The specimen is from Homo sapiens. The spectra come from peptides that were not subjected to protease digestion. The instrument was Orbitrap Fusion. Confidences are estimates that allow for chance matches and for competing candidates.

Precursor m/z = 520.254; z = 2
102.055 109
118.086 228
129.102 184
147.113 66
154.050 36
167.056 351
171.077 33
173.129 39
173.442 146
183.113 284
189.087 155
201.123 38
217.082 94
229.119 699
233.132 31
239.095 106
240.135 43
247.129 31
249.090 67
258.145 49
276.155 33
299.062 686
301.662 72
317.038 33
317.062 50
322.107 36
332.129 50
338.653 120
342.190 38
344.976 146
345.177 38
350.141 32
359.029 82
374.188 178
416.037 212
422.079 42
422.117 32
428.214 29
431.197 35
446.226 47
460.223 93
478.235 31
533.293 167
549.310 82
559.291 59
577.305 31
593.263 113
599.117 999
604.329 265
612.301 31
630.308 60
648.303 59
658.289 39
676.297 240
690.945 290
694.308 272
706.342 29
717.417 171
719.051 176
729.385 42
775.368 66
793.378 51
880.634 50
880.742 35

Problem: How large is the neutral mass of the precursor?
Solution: 1038.493 Da; that is (m/z − 1.00728) times 2.

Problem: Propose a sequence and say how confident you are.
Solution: SEKTM[Oxidation]TVEV
Probability: 99%
Alternatives: n/a

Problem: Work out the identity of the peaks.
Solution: 102.055: E immonium; 118.086: y1; 189.087: a2; 217.082: b2; 229.119: y2-H2O; 247.129: y2; 332.129: TM[Oxidation]T-H2O internal; 338.653: b6-H2O++; 345.177: b3; 350.141: TM[Oxidation]T internal; 428.214: b4-H2O; 446.226: b4; 478.235: KTM[Oxidation]T internal; 593.263: b5; 630.308: b6-CH4SO; 676.297: b6-H2O; 694.308: b6; 775.368: b7-H2O; 793.378: b7
Probable co-eluting peptide: SSM[Oxidation]LASAVEK, charge 2, m/z 519.76; its peaks: 147.113: y1; 276.155: y2; 322.107: b3; 533.293: y5; 604.329: y6; 717.417: y7